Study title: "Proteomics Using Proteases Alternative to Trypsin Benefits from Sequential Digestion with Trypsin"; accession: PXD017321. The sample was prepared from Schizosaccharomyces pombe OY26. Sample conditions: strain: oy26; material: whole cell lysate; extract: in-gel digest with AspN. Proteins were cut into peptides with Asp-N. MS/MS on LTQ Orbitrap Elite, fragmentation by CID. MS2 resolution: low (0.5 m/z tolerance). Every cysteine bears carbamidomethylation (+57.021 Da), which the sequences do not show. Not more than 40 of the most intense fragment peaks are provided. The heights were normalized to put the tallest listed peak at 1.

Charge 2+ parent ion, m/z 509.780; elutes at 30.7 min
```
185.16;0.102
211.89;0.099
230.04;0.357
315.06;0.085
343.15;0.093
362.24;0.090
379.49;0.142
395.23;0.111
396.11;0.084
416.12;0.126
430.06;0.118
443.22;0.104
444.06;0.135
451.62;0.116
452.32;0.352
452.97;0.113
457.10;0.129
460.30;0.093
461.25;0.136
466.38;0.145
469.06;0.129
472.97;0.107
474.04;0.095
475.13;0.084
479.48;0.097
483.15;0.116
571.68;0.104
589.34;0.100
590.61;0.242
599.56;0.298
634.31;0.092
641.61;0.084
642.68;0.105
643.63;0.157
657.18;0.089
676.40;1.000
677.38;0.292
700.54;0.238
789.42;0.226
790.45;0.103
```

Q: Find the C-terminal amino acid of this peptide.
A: Lysine (K)

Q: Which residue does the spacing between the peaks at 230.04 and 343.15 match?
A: With a residue mass of 113.08, leucine or isoleucine (L/I) matches the gap of 113.11.

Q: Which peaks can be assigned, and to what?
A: 362.24 (y3 +SKK), 461.25 (y4 +V), 589.34 (y5 +Q), 676.40 (y6 +S), 789.42 (y7 +I), 395.23 (y7(2+)), 452.32 (y8(2+) +N), 230.04 (b2 +DN), 343.15 (b3 +I), 430.06 (b4 +S), 657.18 (b6 +QV), 315.06 (a3), 443.22 (y4-H2O or y8-H2O(2+)), 677.38 (y6 isotope), 790.45 (y7 isotope)

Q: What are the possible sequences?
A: DNISQVSKK
Chance of being right: 99%

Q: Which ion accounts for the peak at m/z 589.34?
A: You are looking at y5 at m/z 589.34, which corresponds to the last 5 residues (QVSKK), charge 1+.

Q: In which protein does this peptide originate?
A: Probable gamma-glutamyl phosphate reductase (pro1, Q9UT44), residues 443 to 451.

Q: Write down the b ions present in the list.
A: b2, b3, b4 and b6.

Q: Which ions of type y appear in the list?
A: y3, y4, y5, y6, y7 and y8.